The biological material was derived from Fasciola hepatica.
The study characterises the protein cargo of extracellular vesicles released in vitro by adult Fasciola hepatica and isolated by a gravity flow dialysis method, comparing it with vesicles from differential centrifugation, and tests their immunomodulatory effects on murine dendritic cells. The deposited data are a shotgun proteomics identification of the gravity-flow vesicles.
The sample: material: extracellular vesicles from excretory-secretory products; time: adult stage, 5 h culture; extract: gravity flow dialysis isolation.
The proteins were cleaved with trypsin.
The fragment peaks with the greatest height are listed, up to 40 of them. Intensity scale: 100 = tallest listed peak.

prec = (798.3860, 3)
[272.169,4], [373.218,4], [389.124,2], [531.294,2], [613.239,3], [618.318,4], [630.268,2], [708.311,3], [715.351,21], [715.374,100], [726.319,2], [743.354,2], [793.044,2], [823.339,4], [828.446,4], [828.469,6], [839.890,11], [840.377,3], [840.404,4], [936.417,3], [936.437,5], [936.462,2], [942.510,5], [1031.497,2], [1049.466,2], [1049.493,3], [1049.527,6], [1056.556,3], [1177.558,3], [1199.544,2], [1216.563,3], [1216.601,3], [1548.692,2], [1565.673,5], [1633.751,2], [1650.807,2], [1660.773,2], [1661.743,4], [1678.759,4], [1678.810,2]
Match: GKTEYEDILQC[Carbamidomethyl]NNLPSSATPR
Reliability: very strong
Modifications: carbamidomethylation on C11 | Elemental formula: C100H161N29O37S | Monoisotopic mass: 2392.1329 Da | Observed mass: 2392.136 Da | Order taken from the database: G1-E6, S17-A18, P20-R21
Fragment ions:
| m/z | ion |
|---|---|
| 272.169 | y(2) |
| 373.218 | y(3) |
| 531.294 | y(5) |
| 618.318 | y(6) |
| 715.374 | y(7) |
| 828.469 | y(8) |
| 942.510 | y(9) |
| 1056.556 | y(10) |
| 1216.563 | y(11) |
| 708.311 | b(6) |
| 823.339 | b(7) |
| 936.437 | b(8) |
| 1049.527 | b(9) |
| 1177.558 | b(10) |
| 726.319 | b(12)++ |
| 1565.673 | b(13) |
| 1678.759 | b(14) |
| 839.890 | b(14)++ |
| 1199.544 | y(11)-NH3 |
| 1031.497 | b(9)-H2O |
| 1548.692 | b(13)-NH3 |
| 1660.773 | b(14)-H2O |
| 1661.743 | b(14)-NH3 |
| 389.124 | int C[Carbamidomethyl]NN |